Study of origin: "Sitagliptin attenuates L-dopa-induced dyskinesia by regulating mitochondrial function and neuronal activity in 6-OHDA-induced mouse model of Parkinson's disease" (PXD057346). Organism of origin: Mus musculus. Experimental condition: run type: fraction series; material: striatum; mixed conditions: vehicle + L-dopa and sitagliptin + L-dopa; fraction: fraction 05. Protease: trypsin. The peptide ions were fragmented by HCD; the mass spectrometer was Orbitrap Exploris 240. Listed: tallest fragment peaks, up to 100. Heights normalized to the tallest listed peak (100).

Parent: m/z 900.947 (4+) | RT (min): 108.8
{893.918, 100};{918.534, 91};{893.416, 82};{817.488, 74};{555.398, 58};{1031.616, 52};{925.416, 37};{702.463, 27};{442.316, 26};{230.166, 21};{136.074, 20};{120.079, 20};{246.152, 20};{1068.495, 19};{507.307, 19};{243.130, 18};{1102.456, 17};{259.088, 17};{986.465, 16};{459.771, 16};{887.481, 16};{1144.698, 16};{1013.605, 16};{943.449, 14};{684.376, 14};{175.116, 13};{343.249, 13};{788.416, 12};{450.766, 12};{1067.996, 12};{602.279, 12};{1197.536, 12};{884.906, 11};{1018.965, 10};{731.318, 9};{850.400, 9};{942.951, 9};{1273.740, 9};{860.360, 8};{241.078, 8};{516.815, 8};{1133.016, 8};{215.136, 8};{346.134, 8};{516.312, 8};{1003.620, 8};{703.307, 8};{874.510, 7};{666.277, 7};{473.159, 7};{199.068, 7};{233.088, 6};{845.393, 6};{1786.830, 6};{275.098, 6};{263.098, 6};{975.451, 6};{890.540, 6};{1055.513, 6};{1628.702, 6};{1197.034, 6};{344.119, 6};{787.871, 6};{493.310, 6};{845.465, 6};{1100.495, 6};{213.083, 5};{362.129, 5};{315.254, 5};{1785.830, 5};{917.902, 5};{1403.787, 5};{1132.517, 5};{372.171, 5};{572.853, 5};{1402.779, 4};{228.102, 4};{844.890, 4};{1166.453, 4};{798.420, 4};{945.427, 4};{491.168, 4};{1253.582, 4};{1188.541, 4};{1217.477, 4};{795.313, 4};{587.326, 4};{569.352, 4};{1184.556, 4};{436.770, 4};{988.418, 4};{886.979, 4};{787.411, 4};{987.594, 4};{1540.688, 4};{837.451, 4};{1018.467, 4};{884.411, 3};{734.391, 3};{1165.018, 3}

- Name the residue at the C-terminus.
  It is arginine (R).

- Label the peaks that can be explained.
  175.116	y1 +R
246.152	y2 +A
666.277	y6
795.313	y7 +E
1166.453	y10 +NQE
925.416	y14(2+)
1018.467	y16(2+) +SV
343.249	b1 +[+229.1629]-I
442.316	b2 +V
555.398	b3 +L
702.463	b4 +F
817.488	b5 +D
918.534	b6 +T
1031.616	b7 +L
1144.698	b8 +L
1273.740	b9 +E
1402.779	b10 +E
602.279	y6-64
731.318	y7-64
860.360	y8-64
988.418	y9-64
1102.456	y10-64
1217.477	y11-64
1785.830	y14-64
893.416	y14-64(2+)
986.465	y16-64(2+)
1013.605	b7-18
315.254	a1
890.540	a6
1003.620	a7
372.171	int. LEE
569.352	int. PNK[+229.1629]
587.326	int. NK[+229.1629]D
684.376	int. PNK[+229.1629]D
798.420	int. PNK[+229.1629]DN
120.079	imm(F)
136.074	imm(Y)
230.166	whole tag
893.918	y14-64(2+) iso1
1403.787	b10 iso1
1786.830	y14-64 iso1

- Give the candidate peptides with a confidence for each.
  [+229.1629]-IVLFDTLLEEYSVPNK[+229.1629]DNQEESGM[+15.9949]EAR
Match confidence: firm, 99%
Alternative assignments: none found

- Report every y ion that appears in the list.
  y1, y2, y6, y7, y10, y14 and y16.

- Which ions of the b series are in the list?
  b1, b2, b3, b4, b5, b6, b7, b8, b9 and b10.

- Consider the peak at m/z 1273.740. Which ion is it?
  Peak m/z 1273.740 -> b9: the first 9 residues (IVLFDTLLE), charge 1+.